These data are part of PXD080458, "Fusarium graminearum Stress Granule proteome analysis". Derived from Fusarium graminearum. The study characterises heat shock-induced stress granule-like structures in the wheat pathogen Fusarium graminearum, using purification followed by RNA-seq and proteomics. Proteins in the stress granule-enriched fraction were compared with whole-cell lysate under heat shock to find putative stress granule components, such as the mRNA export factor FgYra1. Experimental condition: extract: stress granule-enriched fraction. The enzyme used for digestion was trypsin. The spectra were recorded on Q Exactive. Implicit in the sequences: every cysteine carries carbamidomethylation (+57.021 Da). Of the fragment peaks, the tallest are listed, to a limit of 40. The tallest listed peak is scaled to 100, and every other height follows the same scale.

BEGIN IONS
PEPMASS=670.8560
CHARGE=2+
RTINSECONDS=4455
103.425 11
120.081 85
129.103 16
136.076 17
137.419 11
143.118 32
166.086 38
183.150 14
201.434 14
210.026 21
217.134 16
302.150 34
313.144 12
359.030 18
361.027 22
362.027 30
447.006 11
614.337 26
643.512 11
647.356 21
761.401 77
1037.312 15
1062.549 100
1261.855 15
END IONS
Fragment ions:
- 166.086: y1
- 614.337: b6
- 761.401: b7
- 1062.549: b10
- 302.150: internal-PFG
- 120.081: imm F
Suggested sequence: KGPMTVFPFGIF [0.90]
Modifications: none | Error: -1.8 ppm | Explained intensity: 54% | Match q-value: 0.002 | Order taken from the database: K1-V6, P8-G10